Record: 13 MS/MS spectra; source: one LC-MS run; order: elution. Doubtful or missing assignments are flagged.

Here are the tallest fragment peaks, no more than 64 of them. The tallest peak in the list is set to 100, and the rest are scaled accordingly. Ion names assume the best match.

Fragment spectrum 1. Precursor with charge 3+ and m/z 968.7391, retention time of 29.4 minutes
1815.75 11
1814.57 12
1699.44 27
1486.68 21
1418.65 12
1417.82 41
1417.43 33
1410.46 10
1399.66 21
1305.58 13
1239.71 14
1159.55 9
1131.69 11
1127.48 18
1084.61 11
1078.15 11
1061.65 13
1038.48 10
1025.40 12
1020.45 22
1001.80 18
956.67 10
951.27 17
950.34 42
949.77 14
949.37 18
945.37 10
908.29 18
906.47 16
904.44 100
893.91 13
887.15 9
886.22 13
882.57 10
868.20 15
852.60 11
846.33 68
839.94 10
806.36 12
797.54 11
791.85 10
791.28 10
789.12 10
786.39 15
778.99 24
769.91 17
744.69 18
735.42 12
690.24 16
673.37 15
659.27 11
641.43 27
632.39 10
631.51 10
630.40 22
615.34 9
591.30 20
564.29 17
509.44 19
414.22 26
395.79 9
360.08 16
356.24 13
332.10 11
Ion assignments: y7 690.24, b7 786.39, y9 846.33, b26-H2O(3+) 904.44, b16(2+) 908.29, y19(2+) 1001.80, b18-H2O(2+) 1020.45, b12 1417.43, y15 1486.68, b16 1814.57, b16 13C 1815.75
Candidates: {"RGEQEADDEEEEPANDDKGVGNGESAR picked at isotope +1": 0.90}
PTMs: none | Share of listed intensity explained: 29% | Cleavages seen: 6 of 26 | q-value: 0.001 | Protein match: Pinin/SDK/MemA protein domain-containing protein (AB1Y20_021376, A0AB34JIH7)

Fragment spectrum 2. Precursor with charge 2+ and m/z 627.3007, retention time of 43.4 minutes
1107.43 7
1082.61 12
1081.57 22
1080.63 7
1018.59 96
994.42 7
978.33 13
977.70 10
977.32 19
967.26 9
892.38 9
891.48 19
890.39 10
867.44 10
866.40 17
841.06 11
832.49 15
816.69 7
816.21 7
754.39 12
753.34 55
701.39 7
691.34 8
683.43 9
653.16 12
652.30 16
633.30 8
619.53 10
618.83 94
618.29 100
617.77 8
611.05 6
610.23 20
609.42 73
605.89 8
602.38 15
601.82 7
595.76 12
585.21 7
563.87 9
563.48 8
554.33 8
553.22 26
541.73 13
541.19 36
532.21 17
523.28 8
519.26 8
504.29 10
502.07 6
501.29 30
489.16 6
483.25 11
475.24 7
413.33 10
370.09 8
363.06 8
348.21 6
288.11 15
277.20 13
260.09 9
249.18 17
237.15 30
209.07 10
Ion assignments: b3 260.09, b4-H2O 370.09, b5-H2O 483.25, b5 501.29, y10(2+) 541.19, y5 553.22, y5 13C 554.33, b6-NH3 585.21, b6 602.38, parent-H2O(2+) 618.29, y6 652.30, b7-H2O 683.43, b7 701.39, y7 753.34, y7 13C 754.39, y8 866.40, y8 13C 867.44, y9 994.42, y10 1081.57, y10 13C 1082.61, b11 1107.43
Candidates: {"TASQLTVDGSM[Oxidation]K": 0.99}
PTMs: oxidation on M11 | Precursor error: -8.0 ppm | Share of listed intensity explained: 38% | Cleavages seen: 7 of 11 | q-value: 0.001

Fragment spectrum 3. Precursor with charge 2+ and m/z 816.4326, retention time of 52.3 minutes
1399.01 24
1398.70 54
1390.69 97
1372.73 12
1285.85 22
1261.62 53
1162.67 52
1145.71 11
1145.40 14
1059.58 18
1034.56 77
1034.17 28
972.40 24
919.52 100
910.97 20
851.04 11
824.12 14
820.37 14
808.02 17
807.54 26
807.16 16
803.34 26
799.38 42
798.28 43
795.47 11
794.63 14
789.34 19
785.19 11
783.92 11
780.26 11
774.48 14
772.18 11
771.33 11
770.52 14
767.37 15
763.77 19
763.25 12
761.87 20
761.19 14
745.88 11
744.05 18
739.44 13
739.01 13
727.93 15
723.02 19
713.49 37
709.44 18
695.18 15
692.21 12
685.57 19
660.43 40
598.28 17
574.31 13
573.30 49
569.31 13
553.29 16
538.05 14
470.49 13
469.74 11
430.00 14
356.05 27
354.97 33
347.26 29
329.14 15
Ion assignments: y3 347.26, b4 470.49, y5 573.30, y5 13C 574.31, b5 598.28, y6 660.43, b6 713.49, parent-H2O(2+) 807.54, y7 820.37, y8 919.52, b8 972.40, y9 1034.56, b9 1059.58, y10 1162.67, y11 1261.62, b11 1285.85, y12-H2O 1372.73, y12 1390.69, b12 1398.70
Candidates: {"LKEVQDVC[Carbamidomethyl]SP[Oxidation]IISK": 0.75}

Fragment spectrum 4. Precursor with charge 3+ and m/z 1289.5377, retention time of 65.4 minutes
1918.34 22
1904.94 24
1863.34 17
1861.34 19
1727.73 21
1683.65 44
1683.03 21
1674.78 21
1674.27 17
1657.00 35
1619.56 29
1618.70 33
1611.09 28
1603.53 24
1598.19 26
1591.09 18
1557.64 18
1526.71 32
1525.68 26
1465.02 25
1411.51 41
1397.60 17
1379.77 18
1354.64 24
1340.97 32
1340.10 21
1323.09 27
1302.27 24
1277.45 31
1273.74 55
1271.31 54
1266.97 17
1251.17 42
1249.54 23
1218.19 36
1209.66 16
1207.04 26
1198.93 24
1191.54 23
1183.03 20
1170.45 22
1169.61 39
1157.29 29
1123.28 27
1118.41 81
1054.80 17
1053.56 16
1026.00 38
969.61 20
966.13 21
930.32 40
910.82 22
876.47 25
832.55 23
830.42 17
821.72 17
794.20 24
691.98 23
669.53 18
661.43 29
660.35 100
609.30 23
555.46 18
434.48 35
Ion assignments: y4 434.48, y6 660.35, y6 13C 661.43, y8 830.42, b10 930.32, y21(2+) 1118.41, b13-H2O 1169.61, b13-H2O 13C 1170.45, y23(2+) 1218.19, y24-H2O(2+) 1273.74, y25(2+) 1340.10, b27(2+) 1354.64, y27(2+) 1411.51, b32(2+) or a17 1603.53, y31(2+) 1618.70, y32-H2O(2+) 1674.27, y32(2+) 1683.65
Candidates: {"EGGGSLEGQDDAADEAEGQTENEDSSEKAEGLPEASEK picked at isotope +1": 0.55, "EGGGSLEGQDDAADEAEGQTEN[Deamidated]EDSSEKAEGLPEASEK": 0.30}
Protein match: Rab-GAP TBC domain-containing protein (AB1Y20_022268, A0AB34JGK5)

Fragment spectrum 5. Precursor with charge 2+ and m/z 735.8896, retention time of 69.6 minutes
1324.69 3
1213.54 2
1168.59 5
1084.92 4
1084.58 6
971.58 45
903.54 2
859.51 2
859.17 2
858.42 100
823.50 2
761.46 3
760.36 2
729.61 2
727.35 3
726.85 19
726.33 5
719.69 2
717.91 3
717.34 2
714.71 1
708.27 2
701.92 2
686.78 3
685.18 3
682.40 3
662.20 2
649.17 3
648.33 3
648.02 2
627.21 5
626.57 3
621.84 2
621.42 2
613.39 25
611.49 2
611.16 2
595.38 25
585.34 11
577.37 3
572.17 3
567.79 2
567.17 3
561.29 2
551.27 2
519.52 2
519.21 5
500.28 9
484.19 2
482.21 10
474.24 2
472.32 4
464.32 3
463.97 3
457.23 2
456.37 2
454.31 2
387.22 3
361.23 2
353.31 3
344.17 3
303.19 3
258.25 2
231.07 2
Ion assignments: y2 303.19, b3 387.22, a4 472.32, b4-H2O 482.21, b4 500.28, y4 519.21, a5 585.34, b5-H2O 595.38, b5 613.39, y5 648.33, a6 682.40, parent-H2O(2+) 726.85, y6 761.46, b7 823.50, y7 858.42, y8 971.58, y9 1084.58, b10 1168.59
Candidates: {"[Formyl]-KTEILPIESEQR": 0.80, "K[Formyl]TEILPIESEQR": 0.05}

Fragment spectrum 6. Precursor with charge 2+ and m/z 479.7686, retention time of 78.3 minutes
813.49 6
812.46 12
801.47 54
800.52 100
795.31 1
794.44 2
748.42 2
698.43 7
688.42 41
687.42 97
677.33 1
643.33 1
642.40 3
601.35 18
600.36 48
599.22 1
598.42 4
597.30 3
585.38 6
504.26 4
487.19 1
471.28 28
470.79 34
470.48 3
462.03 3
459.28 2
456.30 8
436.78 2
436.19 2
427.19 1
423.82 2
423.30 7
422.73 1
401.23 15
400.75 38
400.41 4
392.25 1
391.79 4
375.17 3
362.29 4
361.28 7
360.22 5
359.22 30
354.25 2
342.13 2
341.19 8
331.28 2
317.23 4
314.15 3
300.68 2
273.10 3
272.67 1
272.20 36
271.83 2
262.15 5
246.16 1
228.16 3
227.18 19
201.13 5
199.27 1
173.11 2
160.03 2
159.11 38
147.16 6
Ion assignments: y1 147.16, b3 272.20, y5(2+) 300.68, y3 317.23, b4-H2O 341.19, b4 359.22, b4 13C 360.22, y7(2+) 400.75, b5 456.30, parent-H2O(2+) 470.79, y5 600.36, y5 13C 601.35, b6 642.40, b6 13C 643.33, y6 687.42, y6 13C 688.42, y7 800.52, y7 13C 801.47, b8 812.46, b8 13C 813.49
Candidates: {"SALSPWGIK": 0.99}
PTMs: none | Precursor error: -6.0 ppm | Share of listed intensity explained: 72% | Cleavages seen: 6 of 8 | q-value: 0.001 | Protein match: Beta-mannosidase (AB1Y20_002915, A0AB34JBR4)

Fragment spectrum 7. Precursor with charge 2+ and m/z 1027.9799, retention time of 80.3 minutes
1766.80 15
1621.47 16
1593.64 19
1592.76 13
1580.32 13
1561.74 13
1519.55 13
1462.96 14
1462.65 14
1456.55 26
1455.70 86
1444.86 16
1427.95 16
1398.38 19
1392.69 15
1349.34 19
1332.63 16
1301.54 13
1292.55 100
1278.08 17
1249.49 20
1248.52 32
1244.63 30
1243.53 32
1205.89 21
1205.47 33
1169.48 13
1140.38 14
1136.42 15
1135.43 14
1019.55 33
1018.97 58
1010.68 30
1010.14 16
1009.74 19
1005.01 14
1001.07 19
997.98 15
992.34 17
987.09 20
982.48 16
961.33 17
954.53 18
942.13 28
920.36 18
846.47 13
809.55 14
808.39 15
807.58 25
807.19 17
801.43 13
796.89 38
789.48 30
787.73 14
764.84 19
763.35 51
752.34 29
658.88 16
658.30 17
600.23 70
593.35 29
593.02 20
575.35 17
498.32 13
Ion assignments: y6 593.35, b5 600.23, b6 763.35, y15(2+) 796.89, y8 807.58, y8 13C 808.39, y9 920.36, parent-H2O(2+) 1018.97, b10 1135.43, y12 1205.47, b11 1248.52, b11 13C 1249.49, y13 1292.55, b12-NH3 1332.63, y14 1455.70, y14 13C 1456.55, b13 1462.65, b14 1519.55, y15 1592.76
Candidates: {"[Formyl]-TAVYHYSGNNITLGTAC[Carbamidomethyl]GK": 0.70}

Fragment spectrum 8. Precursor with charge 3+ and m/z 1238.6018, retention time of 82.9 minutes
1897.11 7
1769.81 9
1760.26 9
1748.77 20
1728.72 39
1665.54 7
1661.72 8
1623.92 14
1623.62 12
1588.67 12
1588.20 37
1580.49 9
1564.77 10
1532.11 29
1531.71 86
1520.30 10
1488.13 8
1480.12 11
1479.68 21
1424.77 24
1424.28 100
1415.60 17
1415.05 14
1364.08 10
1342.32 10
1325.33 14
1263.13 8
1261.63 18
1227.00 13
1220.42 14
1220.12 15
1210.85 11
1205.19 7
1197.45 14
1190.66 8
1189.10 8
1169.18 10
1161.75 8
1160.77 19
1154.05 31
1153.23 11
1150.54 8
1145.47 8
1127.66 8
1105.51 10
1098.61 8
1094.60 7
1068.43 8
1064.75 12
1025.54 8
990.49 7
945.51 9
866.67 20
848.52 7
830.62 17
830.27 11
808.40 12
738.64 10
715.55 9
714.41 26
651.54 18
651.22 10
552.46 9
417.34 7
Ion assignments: y3 417.34, y11(2+) 552.46, b8 651.54, b9 738.64, y8 830.62, b10-H2O 848.52, b10 866.67, y9 945.51, b12 1064.75, y22(2+) 1105.51, y35(3+) 1153.23, y23(2+) 1154.05, b25(2+) 1169.18, y12 1190.66, b26(2+) 1227.00, y13 1261.63, y27(2+) 1325.33, y29(2+) 1424.28, y30(2+) 1488.13, b33(2+) 1520.30, y31(2+) 1531.71, y16 1564.77, y32(2+) 1588.20, y33(2+) 1623.92, y17 1661.72, y35(2+) 1728.72, y18 1748.77, b38(2+) 1769.81
Candidates: {"GGAAPLALSQPTPASSPPVHQSPSTDASSADGVDAALER picked at isotope +1": 0.99}
PTMs: none | Share of listed intensity explained: 57% | Cleavages seen: 21 of 38 | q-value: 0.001 | Protein match: tyrosine--tRNA ligase (AB1Y20_013694, A0AB34IGG9)

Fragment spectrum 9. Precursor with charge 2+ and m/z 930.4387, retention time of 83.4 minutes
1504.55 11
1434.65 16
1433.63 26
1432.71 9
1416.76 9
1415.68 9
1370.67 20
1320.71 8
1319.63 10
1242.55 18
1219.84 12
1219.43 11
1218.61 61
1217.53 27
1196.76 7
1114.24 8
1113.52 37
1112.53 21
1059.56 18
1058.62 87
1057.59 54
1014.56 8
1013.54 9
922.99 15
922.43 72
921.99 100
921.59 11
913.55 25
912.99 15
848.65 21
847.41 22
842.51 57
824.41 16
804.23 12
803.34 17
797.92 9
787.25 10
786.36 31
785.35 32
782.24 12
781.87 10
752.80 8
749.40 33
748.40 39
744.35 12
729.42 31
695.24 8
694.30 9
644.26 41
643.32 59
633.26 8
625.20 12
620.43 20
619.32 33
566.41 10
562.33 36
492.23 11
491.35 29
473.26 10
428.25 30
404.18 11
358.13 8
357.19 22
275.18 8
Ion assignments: y3 275.18, b4 357.19, y4 404.18, b5 428.25, y5-H2O 473.26, y5 491.35, y5 13C 492.23, y6 562.33, y7 619.32, b7 643.32, y8 748.40, y15(2+) 752.80, b8-H2O 785.35, b8 803.34, y9 847.41, parent-H2O(2+) 921.59, parent-NH3(2+) 922.43, b10 1013.54, y11 1057.59, b11 1112.53, y12 1217.53, y14-NH3 1415.68, y14-NH3 13C 1416.76, y14 1432.71
Candidates: {"[Formyl]-GTGLANTC[Carbamidomethyl]PIVEGASEGAK": 0.90}
PTMs: formylation on the N-terminus and carbamidomethylation on C8 | Precursor error: -5.5 ppm | Share of listed intensity explained: 40% | Cleavages seen: 11 of 18 | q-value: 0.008 | Protein match: Uncharacterized protein (AB1Y20_017967, A0AB34JM48)

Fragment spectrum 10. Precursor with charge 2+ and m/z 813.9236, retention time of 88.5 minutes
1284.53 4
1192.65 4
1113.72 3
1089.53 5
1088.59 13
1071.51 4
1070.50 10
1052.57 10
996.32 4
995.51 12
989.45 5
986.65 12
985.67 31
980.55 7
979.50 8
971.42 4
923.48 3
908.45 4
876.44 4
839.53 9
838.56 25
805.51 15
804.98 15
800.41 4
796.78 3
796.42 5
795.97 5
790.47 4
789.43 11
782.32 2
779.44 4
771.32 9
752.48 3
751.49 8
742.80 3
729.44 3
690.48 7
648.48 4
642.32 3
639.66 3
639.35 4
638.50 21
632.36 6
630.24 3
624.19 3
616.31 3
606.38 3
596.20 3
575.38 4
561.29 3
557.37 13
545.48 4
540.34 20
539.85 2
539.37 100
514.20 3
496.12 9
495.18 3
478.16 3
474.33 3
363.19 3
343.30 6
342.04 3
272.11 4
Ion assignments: y2 272.11, y3 343.30, b5-H2O 496.12, b5 514.20, y5 539.37, y10(2+) 557.37, y6 638.50, y6 13C 639.35, b6 642.32, y7 751.49, y7 13C 752.48, b7-H2O 771.32, b7 789.43, b7 13C 790.47, parent-H2O(2+) 804.98, y8 838.56, y8 13C 839.53, b8 876.44, b9-H2O 971.42, y9 985.67, y9 13C 986.65, b9 989.45, b10-H2O 1070.50, b10 1088.59, b10 13C 1089.53, y10 1113.72
Candidates: {"[Formyl]-SGPEDKFSLVPVAPR": 0.75}

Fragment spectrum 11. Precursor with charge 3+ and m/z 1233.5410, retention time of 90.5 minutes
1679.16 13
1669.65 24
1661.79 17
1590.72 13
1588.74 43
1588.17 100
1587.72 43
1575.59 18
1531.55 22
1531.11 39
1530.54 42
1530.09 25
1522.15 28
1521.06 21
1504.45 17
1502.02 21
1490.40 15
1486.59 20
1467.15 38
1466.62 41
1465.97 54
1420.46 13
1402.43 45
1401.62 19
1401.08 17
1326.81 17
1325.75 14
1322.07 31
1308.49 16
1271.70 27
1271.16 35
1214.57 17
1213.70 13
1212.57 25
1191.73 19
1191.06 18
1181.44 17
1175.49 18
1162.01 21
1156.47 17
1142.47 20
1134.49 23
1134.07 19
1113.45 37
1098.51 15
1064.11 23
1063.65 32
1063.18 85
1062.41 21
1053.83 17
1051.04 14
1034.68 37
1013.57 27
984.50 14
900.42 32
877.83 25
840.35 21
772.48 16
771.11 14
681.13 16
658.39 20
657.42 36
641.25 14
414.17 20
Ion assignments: y4 414.17, y6 657.42, y6 13C 658.39, y7 772.48, y8 900.42, y9 1013.57, y19(2+) 1034.68, y20(2+) 1063.18, y21(2+) 1098.51, y22(2+) 1134.49, y32(3+) 1162.01, y23(2+) 1191.06, y24(2+) 1271.16, y25(2+) 1322.07, y12 1326.81, y26(2+) 1401.62, y27(2+) 1465.97, b14-NH3 1486.59, y28(2+) 1502.02, y29(2+) 1530.54, y16-NH3 1661.79, b32(2+) or y16 1679.16
Candidates: {"ASGFYNGAEC[Carbamidomethyl]TC[Carbamidomethyl]NAAGTC[Carbamidomethyl]QSAGHISIIQN[Deamidated]GWAPAR": 0.90}
PTMs: carbamidomethylation on C10, carbamidomethylation on C12, carbamidomethylation on C18 and deamidation on N29 | Precursor error: -2.3 ppm | Share of listed intensity explained: 37% | Cleavages seen: 18 of 34 | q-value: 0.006 | Protein match: Uncharacterized protein (AB1Y20_022952, A0AB34JFN5)

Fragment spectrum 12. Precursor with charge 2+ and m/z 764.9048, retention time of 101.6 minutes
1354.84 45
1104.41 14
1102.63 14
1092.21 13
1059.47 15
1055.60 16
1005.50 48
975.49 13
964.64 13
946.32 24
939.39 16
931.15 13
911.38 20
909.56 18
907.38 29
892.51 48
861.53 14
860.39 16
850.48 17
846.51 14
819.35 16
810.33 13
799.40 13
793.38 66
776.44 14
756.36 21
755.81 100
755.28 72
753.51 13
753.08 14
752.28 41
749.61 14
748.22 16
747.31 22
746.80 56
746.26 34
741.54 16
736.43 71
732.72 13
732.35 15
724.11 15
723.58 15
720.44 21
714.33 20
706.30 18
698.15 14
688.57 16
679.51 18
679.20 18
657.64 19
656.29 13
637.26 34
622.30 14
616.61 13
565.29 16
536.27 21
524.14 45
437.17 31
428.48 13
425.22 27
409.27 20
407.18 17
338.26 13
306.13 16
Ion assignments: y2 338.26, b4-H2O 407.18, b4 425.22, y3 437.17, b5 524.14, y4 565.29, y5 622.30, b6 637.26, y6 679.20, b7 736.43, parent-H2O(2+) 755.81, y7-NH3 776.44, y7 793.38, b8 850.48, y8 892.51, b9 907.38, b10-H2O 946.32, b10 964.64, y9 1005.50, y10 1104.41, b13 1354.84
Candidates: {"[Formyl]-GEPLVLVNGGQVYR": 0.90}
PTMs: formylation on the N-terminus | Precursor error: -6.2 ppm | Share of listed intensity explained: 46% | Cleavages seen: 10 of 13 | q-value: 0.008 | Protein match: NAD-dependent epimerase/dehydratase domain-containing protein (AB1Y20_002882, A0AB34J9V3)

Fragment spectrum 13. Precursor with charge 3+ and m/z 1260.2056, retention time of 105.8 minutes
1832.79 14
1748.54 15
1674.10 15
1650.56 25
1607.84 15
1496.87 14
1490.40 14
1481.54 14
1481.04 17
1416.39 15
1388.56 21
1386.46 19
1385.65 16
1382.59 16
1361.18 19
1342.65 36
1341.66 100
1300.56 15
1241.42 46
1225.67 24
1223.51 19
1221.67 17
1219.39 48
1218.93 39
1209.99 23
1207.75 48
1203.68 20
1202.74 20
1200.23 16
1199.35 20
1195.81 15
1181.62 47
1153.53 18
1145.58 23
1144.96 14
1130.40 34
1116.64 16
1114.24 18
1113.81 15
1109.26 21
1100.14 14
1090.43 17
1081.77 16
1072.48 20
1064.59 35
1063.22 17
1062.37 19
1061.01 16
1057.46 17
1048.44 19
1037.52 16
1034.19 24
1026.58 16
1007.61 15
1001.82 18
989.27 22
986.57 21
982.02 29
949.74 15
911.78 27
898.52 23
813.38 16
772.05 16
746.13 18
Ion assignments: y8 898.52, b19(2+) 1034.19, y20(2+) 1064.59, b20(2+) 1090.43, y21(2+) 1114.24, b22-H2O(2+) 1153.53, y11 1181.62, b23(2+) 1219.39, y12 1341.66, y12 13C 1342.65, y28(2+) 1496.87, b15 1650.56, b17-H2O 1832.79
Candidates: {"EFYTSASC[Carbamidomethyl]C[Carbamidomethyl]DASGDVSITDLSGIC[Carbamidomethyl]PSVSESTTFAR picked at isotope +1": 0.90}
PTMs: carbamidomethylation on C8, carbamidomethylation on C9 and carbamidomethylation on C24 | Share of listed intensity explained: 29% | Cleavages seen: 8 of 34 | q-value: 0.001 | Protein match: Uncharacterized protein (AB1Y20_022952, A0AB34JFN5)

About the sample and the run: Sampled organism(s): Prymnesium parvum. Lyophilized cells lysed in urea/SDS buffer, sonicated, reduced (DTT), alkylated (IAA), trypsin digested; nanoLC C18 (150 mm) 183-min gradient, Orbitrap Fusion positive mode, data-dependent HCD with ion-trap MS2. The sample: strain: 12B1; material: lyophilized cell pellet; extract: tryptic peptides (urea/SDS lysate). Proteolysis was carried out with trypsin. Mass spectrometer Orbitrap Fusion, fragmentation CID. Fragments were measured at unit resolution, so match them within 0.5 m/z.